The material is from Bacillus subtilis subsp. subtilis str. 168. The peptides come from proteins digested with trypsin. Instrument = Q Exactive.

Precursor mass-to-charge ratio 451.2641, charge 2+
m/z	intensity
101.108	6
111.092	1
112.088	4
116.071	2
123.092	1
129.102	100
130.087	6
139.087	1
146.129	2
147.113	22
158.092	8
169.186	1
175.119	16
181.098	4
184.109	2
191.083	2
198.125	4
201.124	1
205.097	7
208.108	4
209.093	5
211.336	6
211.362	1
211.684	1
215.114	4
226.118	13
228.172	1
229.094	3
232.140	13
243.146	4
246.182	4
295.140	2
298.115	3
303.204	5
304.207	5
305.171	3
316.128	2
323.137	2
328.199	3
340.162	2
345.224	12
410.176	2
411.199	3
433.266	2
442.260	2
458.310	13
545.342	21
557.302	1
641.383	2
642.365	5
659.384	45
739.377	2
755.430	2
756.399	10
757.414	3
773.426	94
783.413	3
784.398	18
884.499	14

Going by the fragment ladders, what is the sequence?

The precursor, m/z 451.2641 with charge state 2+, has neutral mass 900.514 Da.

In the y series, reading runs from the C-terminus and begins at water plus a proton (19.018):
y1 175.119: +156.101 = R
y2 232.140: +57.021 = G
y3 345.224: +113.084 = L/I
y4 458.310: +113.086 = L/I
y5 545.342: +87.032 = S
y6 659.384: +114.042 = N
y7 773.426: +114.042 = N
Beyond the last y ion, up to the whole peptide (MH+): 128.09 = K

b series, N-terminal residue first, counted from a proton (1.007):
b2 243.146: +242.139 = a gap, perhaps E + L/I, or K + N
b 557.302: +314.156 = a gap, perhaps K + W, or Q + W
Gap from the last b ion to MH+ - H2O: 326.21 = unidentified residues

The peptide KNNSLLGR is the match, with a theoretical mass of 900.514 Da. The masses do not tell L from I, so that choice is not read from the ladders.

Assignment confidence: very strong, 99%
Identified fragments:
y7	773.426
y6	659.384
y5	545.342
y1	175.119
y2	232.140
y4	458.310
b2-NH3	226.118
y3	345.224
y7-NH3	756.399
y1-NH3	158.092
a1	101.108
b2	243.146
y2-NH3	215.114
imm(R-NH3)	112.088
y3-NH3	328.199
int(NN)	229.094
precursor-H2O++	442.260
b3-NH3	340.162
b5	557.302
int(SL)	201.124